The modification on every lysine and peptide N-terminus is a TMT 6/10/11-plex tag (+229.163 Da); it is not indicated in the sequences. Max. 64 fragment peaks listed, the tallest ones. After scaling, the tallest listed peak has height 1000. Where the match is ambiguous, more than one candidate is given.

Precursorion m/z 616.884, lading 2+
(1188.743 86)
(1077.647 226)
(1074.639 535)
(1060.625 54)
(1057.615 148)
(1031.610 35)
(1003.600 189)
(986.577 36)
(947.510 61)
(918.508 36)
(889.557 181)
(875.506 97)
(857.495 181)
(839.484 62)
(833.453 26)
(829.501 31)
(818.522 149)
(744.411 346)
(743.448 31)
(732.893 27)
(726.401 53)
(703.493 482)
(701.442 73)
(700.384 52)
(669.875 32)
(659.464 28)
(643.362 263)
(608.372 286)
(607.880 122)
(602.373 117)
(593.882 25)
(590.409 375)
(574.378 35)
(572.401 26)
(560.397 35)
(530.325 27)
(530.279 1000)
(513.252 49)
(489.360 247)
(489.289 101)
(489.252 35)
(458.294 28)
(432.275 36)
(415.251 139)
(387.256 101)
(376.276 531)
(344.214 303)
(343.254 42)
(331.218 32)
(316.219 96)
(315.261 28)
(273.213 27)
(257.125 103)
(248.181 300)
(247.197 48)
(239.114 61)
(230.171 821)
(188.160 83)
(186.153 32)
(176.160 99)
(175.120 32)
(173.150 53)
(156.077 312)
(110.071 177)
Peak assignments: y1 +K at 376.276, y2 +L at 489.360, y3 +T at 590.409, y4 +I at 703.493, y5 +D at 818.522, y6 +A at 889.557, b1 +N at 344.214, b2 +A at 415.251, b3 +D at 530.279, b4 +I at 643.362, b5 +T at 744.411, b6 +L at 857.495, y3-H2O at 572.401, b3-NH3 at 513.252, b5-H2O at 726.401, b6-H2O at 839.484, a1 at 316.219, a2 at 387.256, a6 at 829.501, precursor-H2O++ at 607.880, precursor-NH3++ at 608.372, intact tag at 230.171
Assignment: NADITLK
Reliability: near certain
Modifications: only the fixed ones
Elemental formula: C49[13C]8H99N11[15N]2O16
Calculated monoisotopic mass: 1231.7542 Da
Observed mass: 1231.753 Da
Order not fixed by the main ion series: none

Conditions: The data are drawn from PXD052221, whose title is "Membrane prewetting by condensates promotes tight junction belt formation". Derived from Canis lupus familiaris. Digestion: trypsin. The instrument in this experiment was Orbitrap Fusion Lumos.